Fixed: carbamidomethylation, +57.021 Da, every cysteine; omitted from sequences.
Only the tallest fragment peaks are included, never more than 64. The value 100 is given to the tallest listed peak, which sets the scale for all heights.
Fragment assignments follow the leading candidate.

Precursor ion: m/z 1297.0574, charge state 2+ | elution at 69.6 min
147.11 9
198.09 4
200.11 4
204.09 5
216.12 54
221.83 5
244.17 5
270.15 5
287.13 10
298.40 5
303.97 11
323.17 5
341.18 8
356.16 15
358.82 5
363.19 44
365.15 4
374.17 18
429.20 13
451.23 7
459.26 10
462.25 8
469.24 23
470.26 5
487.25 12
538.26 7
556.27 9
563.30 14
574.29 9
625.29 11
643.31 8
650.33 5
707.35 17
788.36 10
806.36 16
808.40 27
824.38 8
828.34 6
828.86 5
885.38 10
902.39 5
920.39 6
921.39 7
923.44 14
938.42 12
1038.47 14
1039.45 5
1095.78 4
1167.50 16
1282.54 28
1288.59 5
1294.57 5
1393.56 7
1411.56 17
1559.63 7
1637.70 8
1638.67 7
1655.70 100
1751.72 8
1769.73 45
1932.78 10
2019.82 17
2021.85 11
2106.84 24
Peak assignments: y1+ (147.11); b3+ (287.13); b4-H2O+ (356.16); y3+ (363.19); int. SYN (365.15); b4+ (374.17); y4+ (462.25); b5-H2O+ (469.24); b5+ (487.25); b6-H2O+ (556.27); y5+ (563.30); b6+ (574.29); b7-H2O+ (643.31); y6+ (650.33); y7+ (707.35); b8-H2O+ (806.36); y8+ (808.40); b8+ (824.38); y15++ (828.34); y16++ (885.38); b9-H2O+ (920.39); b9-NH3+ (921.39); y9+ (923.44); b9+ (938.42); y10+ (1038.47); y11+ (1167.50); y12+ (1282.54); b12-NH3+ (1294.57); y13-H2O+ (1393.56); y13+ (1411.56); y15-H2O+ (1637.70); y15-NH3+ (1638.67); y15+ (1655.70); y16-H2O+ (1751.72); y16+ (1769.73); y17+ (1932.78); y18+ (2019.82); y19+ (2106.84)
Sequence: SAQSLSSYNPFEDEDDTGSTVSEK [0.99]
Modifications: none
Chemical formula: C107H161N27O48
Monoisotopic mass: 2592.0987 Da
Precursor error: +0.6 ppm
Explained intensity: 74%
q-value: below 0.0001
Taxon: Bos taurus
Neutral mass: 2592.100 Da

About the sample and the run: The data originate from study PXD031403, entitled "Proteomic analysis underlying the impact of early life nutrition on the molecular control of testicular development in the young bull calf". Organism(s): Bos taurus. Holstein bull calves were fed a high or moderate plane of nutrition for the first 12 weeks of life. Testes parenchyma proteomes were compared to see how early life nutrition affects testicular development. Sample conditions: material: testes parenchyma. The proteins were cleaved with trypsin. These are HCD spectra acquired on Q Exactive.